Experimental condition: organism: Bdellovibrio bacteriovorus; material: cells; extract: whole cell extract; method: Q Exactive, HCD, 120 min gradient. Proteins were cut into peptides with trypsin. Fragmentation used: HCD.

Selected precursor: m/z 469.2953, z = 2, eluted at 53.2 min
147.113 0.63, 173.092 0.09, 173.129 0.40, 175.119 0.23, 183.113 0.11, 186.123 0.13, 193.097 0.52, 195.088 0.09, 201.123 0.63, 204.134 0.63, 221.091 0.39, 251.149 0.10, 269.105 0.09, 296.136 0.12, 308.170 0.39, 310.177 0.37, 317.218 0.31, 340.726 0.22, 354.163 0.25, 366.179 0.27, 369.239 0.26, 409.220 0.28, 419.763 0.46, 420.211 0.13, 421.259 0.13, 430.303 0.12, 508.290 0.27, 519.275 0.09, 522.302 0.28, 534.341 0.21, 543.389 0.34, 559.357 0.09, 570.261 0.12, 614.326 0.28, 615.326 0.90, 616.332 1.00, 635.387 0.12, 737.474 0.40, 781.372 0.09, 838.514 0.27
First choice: VTGHLLIGK
Match confidence: very high
Error: +0.4 ppm
Bonds covered: 8 of 8
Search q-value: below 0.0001
From protein: Hemolysin (B9G79_15215, A0A1Z3NBG8)
Protein positions: 163-171
Organism: Bdellovibrio bacteriovorus
Neutral mass: 936.576 Da
Stretches of unproven order: none
Peak assignments:
ion	m/z
y1	147.113
a2	173.129
b2-H2O	183.113
y2-H2O	186.123
internal GH	195.088
b2	201.123
y2	204.134
internal HL	251.149
internal TGH	296.136
internal GHL	308.170
y3	317.218
y6++	340.726
y7++	369.239
internal TGHL	409.220
y8++	419.763
internal GHLL	421.259
y4	430.303
b5	508.290
y5	543.389
y7	737.474
y8	838.514